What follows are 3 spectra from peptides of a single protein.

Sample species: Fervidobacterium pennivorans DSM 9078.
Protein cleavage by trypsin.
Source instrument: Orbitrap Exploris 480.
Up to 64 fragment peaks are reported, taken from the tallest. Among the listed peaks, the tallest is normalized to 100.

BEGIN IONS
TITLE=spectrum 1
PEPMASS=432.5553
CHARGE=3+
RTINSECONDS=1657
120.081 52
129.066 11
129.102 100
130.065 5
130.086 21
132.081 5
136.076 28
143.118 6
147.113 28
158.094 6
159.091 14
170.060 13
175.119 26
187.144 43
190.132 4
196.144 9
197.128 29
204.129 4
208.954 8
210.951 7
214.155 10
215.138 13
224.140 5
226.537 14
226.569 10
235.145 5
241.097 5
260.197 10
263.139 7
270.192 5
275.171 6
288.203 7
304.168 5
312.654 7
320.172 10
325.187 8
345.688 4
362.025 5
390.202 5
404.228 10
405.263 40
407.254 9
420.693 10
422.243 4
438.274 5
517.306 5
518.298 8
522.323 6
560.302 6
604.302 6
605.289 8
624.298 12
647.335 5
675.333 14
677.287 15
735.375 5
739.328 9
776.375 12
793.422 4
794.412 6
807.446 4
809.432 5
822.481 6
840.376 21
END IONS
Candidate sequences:
  QITLTDSDM[Oxidation]KK - 99%
Matched peaks: 129.10 y1-H2O, 130.09 y1-NH3, 147.11 y1, 214.16 a2, 224.14 b2-H2O, 312.65 y5 2+, 325.19 b3-H2O, 420.69 y7 2+, 422.24 y3, 438.27 b4-H2O, 560.30 y5-CH4SO, 624.30 y5, 675.33 y6-CH4SO, 739.33 y6, 776.38 y7-CH4SO, 840.38 y7

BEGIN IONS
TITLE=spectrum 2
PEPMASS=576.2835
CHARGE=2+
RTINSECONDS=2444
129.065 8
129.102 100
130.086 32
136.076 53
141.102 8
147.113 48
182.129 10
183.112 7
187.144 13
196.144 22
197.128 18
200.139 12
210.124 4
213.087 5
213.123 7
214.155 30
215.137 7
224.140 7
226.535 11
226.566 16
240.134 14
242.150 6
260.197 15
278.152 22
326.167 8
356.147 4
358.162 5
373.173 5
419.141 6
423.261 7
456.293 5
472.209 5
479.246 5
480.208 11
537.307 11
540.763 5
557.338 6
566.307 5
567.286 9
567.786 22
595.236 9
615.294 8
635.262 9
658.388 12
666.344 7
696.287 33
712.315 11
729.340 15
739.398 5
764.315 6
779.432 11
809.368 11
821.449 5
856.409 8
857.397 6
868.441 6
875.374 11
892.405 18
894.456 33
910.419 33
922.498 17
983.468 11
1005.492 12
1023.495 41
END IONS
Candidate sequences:
  QITLTDSDMK - 99%
Matched peaks: 129.10 y1-H2O, 130.09 y1-NH3, 147.11 y1, 214.16 a2, 224.14 b2-H2O, 242.15 b2, 278.15 y2, 326.17 b3-NH3, 419.14 int TDSD, 480.21 y4, 557.34 b5, 567.29 p-H2O 2+, 595.24 y5, 696.29 y6, 809.37 y7, 856.41 b8-H2O, 857.40 b8-NH3, 892.41 y8-H2O, 910.42 y8, 1005.49 y9-H2O, 1023.50 y9
Probable co-eluting peptide: KEDLENYLK [z=2] - 260.20 y2, 373.17 b3, 423.26 y3, 615.29 b5, 666.34 y5, 729.34 b6, 779.43 y6, 894.46 y7

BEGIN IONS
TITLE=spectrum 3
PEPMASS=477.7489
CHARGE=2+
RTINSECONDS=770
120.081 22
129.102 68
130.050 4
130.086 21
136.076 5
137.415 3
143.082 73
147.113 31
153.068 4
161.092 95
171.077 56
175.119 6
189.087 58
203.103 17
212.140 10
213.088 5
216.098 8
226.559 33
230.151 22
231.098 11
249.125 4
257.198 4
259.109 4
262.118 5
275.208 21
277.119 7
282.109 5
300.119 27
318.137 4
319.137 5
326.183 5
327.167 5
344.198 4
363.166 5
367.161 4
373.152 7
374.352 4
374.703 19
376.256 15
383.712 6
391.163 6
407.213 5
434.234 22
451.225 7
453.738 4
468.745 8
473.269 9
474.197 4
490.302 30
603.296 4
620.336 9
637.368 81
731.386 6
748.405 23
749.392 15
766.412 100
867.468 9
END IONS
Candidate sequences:
  STEFNTKK - 99%
Matched peaks: 120.08 imm F, 129.10 y1-H2O, 130.09 y1-NH3, 147.11 y1, 161.09 a2, 171.08 b2-H2O, 189.09 b2, 203.10 int TE-CO, 212.14 int TK-H2O, 213.09 int TE-H2O, 216.10 int NT, 230.15 int TK, 231.10 int TE, 249.13 int EF-CO, 257.20 y2-H2O, 259.11 int EF-H2O, 262.12 int FN, 275.21 y2, 277.12 int EF, 300.12 b3-H2O, 363.17 int FNT, 373.15 int EFN-H2O, 374.70 y6-H2O 2+, 376.26 y3, 383.71 y6 2+, 391.16 int EFN, 434.23 y7 2+, 468.75 p-H2O 2+, 473.27 y4-NH3, 490.30 y4, 620.34 y5-NH3, 637.37 y5, 748.41 y6-H2O, 749.39 y6-NH3, 766.41 y6, 867.47 y7

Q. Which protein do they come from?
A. Flagellin (Ferpe_1852, H9UEF9).

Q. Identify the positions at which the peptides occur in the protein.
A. QITLTDSDMK (15-24), QITLTDSDMKK (15-25), STEFNTKK (127-134).

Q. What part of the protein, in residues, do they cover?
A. 19/390 residues (5%).